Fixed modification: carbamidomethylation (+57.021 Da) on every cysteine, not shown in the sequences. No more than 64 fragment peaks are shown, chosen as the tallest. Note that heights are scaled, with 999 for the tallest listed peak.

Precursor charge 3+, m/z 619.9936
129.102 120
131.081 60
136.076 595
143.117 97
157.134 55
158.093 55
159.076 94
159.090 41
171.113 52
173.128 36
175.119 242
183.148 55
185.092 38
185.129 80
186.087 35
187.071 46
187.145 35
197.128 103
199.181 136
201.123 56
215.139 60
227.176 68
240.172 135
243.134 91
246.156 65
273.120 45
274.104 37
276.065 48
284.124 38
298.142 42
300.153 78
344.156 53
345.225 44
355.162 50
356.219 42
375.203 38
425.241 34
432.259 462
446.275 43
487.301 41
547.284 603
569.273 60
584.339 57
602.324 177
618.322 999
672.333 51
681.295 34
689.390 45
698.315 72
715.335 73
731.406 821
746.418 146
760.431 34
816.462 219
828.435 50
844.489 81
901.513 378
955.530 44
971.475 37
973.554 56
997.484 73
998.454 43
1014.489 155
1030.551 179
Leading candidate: SANAAK[Carbamyl]EIEGLIADSVAR
Conf.: 90%
Calculated monoisotopic mass: 1856.9592 Da | Intensity explained: 67% | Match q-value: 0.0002 | Observed mass: 1856.959 Da | Order not fixed by the main ion series: S1-A2, A5-E7
Labelled peaks: y6 = 618.322; y7 = 731.406; y5 = 547.284; y4 = 432.259; y9 = 901.513; y1 = 175.119; y10 = 1030.551; b10 = 1014.489; internal LI-CO = 199.181; internal GL-CO = 143.117; b2 = 159.076; internal EI = 243.134; y8 = 844.489; internal IA = 185.129; internal IEG = 300.153; b7 = 715.335; b7-NH3 = 698.315; internal LI = 227.176; y2 = 246.156; b6-NH3 = 569.273; internal EI-CO = 215.139; a2 = 131.081; internal IA-CO = 157.134; y1-NH3 = 158.093; b4 = 344.156; internal GL = 171.113; internal EG = 187.071; b3 = 273.120; y3 = 345.225; internal ADS = 274.104; internal AN = 186.087

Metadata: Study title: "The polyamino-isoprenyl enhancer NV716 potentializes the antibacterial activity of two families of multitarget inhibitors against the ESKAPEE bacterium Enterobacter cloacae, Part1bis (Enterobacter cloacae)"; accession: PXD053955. The specimen is from Enterobacter cloacae. Recorded for this sample: strain: ATCC 23355; material: cell lysate; extract: streptavidin enrichment of click-labelled proteins. Proteins were cut into peptides with trypsin. MS used: Q Exactive Plus. Processing: isotope clusters collapsed and converted to charge 1; other peaks left as measured.